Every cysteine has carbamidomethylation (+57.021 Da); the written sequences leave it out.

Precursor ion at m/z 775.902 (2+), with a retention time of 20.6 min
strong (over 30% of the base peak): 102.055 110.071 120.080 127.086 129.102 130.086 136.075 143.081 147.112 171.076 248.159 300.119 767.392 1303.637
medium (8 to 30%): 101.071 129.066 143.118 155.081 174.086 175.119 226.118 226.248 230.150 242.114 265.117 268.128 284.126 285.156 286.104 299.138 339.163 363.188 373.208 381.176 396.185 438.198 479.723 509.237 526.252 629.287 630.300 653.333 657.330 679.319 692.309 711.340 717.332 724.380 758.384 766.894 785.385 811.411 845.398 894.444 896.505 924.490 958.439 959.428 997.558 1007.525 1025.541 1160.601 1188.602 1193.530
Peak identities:
  147.11 y1
  248.16 y2
  363.19 y3
  526.25 y4
  724.38 b6
  811.41 b7
  924.49 b8
  1025.54 b9
  1188.60 b10
  1303.64 b11
  129.10 y1-H2O
  130.09 y1-NH3
  230.15 y2-H2O
  1007.53 b9-H2O
  896.51 a8
  766.89 prec-H2O^2
  767.39 prec-NH3^2
  285.16 internal-NVA
  373.21 internal-ASLT
  136.08 Y immonium
Putative IDs:
#1 RPWNVASLTYDTK | very high, 99%
Matched intensity: 42%
Cleavages seen: 7 of 12
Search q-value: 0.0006
Precursor neutral mass: 1549.789 Da
Residues the ladder does not order: R1-A6

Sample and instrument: Cleavage enzyme: trypsin. These spectra were measured on Orbitrap Exploris 480.